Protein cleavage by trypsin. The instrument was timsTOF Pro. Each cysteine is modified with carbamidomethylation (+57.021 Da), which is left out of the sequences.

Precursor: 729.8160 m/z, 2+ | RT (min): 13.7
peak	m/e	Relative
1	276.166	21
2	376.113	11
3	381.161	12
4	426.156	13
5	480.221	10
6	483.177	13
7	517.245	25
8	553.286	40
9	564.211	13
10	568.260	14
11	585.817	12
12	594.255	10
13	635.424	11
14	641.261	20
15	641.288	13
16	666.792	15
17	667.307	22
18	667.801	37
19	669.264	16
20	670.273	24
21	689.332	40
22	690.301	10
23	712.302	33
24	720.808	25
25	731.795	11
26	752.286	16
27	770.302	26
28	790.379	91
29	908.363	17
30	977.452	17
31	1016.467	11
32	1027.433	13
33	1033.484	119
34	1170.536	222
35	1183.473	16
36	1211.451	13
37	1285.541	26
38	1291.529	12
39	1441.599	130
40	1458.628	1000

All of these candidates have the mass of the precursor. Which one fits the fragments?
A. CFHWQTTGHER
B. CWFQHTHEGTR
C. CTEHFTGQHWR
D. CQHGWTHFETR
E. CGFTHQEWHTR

CQHGWTHFETR, candidate D. Matching the b and y ions to the spectrum gives 0 for A, 2 for B, 0 for C, 11 for D and 2 for E.

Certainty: very high
Fragment assignments: 276.166 [y2], 426.156 [b3], 480.221 [y7-NH3²⁺], 483.177 [b4], 517.245 [y8²⁺], 641.261 [a5], 641.288 [y10-NH3²⁺], 669.264 [b5], 689.332 [y5], 720.808 [p-H2O²⁺], 752.286 [b6-H2O], 770.302 [b6], 790.379 [y6], 1016.467 [y8-NH3], 1033.484 [y8], 1170.536 [y9], 1183.473 [b9], 1458.628 [p]